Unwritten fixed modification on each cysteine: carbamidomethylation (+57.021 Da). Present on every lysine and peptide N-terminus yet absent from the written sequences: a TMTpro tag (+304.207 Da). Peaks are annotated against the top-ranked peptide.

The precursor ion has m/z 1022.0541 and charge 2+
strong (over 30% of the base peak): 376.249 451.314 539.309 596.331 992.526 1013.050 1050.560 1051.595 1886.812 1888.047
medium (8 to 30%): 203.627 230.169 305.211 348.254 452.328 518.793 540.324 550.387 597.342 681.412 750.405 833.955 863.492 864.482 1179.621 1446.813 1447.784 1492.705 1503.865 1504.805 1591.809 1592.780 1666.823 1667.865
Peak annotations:
305.21,cleaved tag
348.25,a1
376.25,b1
451.31,y1
539.31,b2
550.39,y2
596.33,b3
681.41,y3
750.41,b5
833.96,y13^2
863.49,b6
992.53,b7
1013.05,precursor-NH3^2
1179.62,y8
1446.81,y11
1492.71,b12
1591.81,b13
Peptide candidates:
1. AYGPGIEPTGNMVK with an M+1 precursor, probability 85%
2. other, probability 15%
Calculated mass: 2041.1163 Da
Intensity explained: 51%
Stretches of unproven order: P4-G5, P8-N11

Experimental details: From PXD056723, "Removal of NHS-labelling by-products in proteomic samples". Species listed for the study: Homo sapiens and Bos taurus. Recorded for this sample: strain: Expi293; material: cell line tryptic peptides; treatment: Tris quench. Cleavage enzyme: trypsin. Peptides were fragmented with HCD and the spectra were recorded on Orbitrap Ascend.